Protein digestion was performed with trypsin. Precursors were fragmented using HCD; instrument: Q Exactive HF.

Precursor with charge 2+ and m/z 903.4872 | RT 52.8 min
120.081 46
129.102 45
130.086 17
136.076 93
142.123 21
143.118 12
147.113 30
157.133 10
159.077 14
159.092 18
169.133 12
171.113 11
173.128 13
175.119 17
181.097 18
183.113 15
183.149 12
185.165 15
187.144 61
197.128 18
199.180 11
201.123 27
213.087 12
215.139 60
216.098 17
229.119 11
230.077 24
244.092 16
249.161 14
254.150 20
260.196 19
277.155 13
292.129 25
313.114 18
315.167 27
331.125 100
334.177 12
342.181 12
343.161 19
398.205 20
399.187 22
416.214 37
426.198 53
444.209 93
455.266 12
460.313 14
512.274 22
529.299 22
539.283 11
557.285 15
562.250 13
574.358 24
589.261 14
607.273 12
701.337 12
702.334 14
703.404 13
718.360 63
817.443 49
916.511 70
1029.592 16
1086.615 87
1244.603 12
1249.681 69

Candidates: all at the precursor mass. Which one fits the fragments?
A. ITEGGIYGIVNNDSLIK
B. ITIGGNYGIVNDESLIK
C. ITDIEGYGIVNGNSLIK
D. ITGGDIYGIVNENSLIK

Option D: ITGGDIYGIVNENSLIK. b and y ion matches: 4 for A, 4 for B, 5 for C and 12 for D.

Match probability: 99%
Assignments: y1 147.11; y2 260.20; y4 460.31; y5 574.36; y6 703.40; y7 817.44; y8 916.51; y9 1029.59; y10 1086.62; y11 1249.68; b2 215.14; b5 444.21; y1-H2O 129.10; y1-NH3 130.09; b2-H2O 197.13; b3-H2O 254.15; b5-H2O 426.20; b6-H2O 539.28; a2 187.14; a5 416.21; internal GI-CO 143.12; internal TG 159.08; internal GI 171.11; internal SL-CO 173.13; internal SL-H2O 183.11; internal SL 201.12; internal TGG 216.10; internal DI 229.12; internal GGD 230.08; internal NE 244.09; internal IY-CO 249.16; internal IY 277.16; internal ENS-H2O 313.11; internal NSL 315.17; internal ENS 331.13; internal IYG 334.18; internal VNE 343.16; imm Y 136.08